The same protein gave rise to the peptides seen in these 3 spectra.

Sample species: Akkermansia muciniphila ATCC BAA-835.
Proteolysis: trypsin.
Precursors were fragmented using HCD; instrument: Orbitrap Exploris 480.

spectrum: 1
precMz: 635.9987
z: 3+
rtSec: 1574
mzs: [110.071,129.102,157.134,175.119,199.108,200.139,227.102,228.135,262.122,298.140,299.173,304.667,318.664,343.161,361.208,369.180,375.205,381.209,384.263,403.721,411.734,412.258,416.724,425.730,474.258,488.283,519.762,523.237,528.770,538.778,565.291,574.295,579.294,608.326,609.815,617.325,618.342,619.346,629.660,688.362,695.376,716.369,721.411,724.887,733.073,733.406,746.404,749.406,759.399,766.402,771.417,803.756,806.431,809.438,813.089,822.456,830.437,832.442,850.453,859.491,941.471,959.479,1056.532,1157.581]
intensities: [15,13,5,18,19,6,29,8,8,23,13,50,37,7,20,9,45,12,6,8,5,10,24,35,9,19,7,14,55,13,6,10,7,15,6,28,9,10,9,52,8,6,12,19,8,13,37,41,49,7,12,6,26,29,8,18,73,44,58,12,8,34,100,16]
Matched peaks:
110.071 imm(H)
175.119 y1
199.108 TP internal
200.139 NI-CO internal
227.102 PE internal
228.135 NI internal
262.122 b4++
298.140 PEA internal
318.664 b5++
343.161 DNI internal
369.180 PEAA internal
416.724 b7-H2O++
425.730 b7++
474.258 b8++
488.283 y4
519.762 y10-H2O++
523.237 b4
528.770 y10++
538.778 b9++
565.291 b10-H2O++
574.295 b10++
579.294 y11++
609.815 b11++
617.325 y5
688.362 y6
721.411 a6
749.406 b6
759.399 y7
766.402 b14++
822.456 a7
830.437 y8
832.442 b7-H2O
850.453 b7
941.471 y9-H2O
959.479 y9
1056.532 y10
1157.581 y11
Peptide: HRDNILTPEAAAELAER
Confidence: very strong, 99%

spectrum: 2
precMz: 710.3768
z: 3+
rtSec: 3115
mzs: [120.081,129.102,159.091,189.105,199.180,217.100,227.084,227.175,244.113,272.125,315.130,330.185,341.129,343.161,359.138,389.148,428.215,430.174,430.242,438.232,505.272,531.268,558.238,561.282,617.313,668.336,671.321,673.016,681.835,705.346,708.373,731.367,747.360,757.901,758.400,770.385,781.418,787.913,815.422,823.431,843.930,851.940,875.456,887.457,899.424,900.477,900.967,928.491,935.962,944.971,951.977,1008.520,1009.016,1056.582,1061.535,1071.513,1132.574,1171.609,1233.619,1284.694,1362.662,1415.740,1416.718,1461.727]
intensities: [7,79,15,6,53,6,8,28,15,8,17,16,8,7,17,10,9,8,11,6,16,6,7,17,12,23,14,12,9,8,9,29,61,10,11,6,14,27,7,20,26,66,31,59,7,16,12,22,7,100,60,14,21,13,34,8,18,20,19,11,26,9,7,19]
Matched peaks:
120.081 imm(F)
199.180 a2
227.175 b2
272.125 GDV internal
330.185 b3
389.148 CIGD internal
430.242 y4-H2O
505.272 y5
668.336 y6
708.373 y12++
757.901 y13++
758.400 y13++ 13C
781.418 y7
815.422 y14++
843.930 y15++
900.477 y16++
928.491 y8
951.977 y17++
1008.520 y18++
1009.016 y18++ 13C
1056.582 y9
1171.609 y10
1284.694 y11
1415.740 y12
Peptide: ILCIGDVMLDKFLYGSVSR
Confidence: very strong, 99%

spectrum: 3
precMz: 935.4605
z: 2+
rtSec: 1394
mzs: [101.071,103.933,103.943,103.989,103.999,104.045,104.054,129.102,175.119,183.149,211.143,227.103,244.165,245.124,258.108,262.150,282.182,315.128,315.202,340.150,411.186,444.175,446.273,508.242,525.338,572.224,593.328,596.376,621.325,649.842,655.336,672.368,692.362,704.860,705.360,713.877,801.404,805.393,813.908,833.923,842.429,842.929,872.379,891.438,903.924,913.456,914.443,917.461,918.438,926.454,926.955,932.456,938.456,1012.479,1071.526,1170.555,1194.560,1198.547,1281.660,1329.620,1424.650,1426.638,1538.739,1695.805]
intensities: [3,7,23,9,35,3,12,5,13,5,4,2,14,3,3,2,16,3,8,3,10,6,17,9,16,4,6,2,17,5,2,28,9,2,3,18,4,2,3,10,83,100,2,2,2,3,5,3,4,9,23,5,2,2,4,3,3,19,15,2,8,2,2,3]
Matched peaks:
101.071 imm(Q)
104.054 imm(M)
175.119 y1
183.149 PL-CO internal
211.143 PL internal
227.103 EP internal
245.124 y2-NH3
258.108 QE internal
262.150 y2
315.128 b3
444.175 b4
446.273 y4
572.224 b5
649.842 y11++
655.336 y6-NH3
672.368 y6
704.860 y12-H2O++
705.360 y12-NH3++
713.877 y12++
801.404 y7
833.923 y14-NH3++
842.429 y14++
842.929 y14++ 13C
891.438 y15-NH3++
914.443 y8-H2O
926.454 p-H2O++
926.955 p-NH3++
932.456 y8
938.456 b8
1071.526 y9-NH3
1170.555 a10
1198.547 b10
1281.660 y11-NH3
1424.650 b12
1538.739 y13-NH3
1695.805 b15
Peptide: ADQEQPLRMEPELASR
Confidence: very strong, 99%

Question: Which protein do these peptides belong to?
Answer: Bifunctional protein HldE (hldE, B2UNE1).

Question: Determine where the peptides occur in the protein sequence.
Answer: ILCIGDVMLDKFLYGSVSR (16-34), ADQEQPLRMEPELASR (122-137), HRDNILTPEAAAELAER (339-355).

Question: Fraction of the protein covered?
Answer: They cover 10% of the protein, 52 of its 496 residues.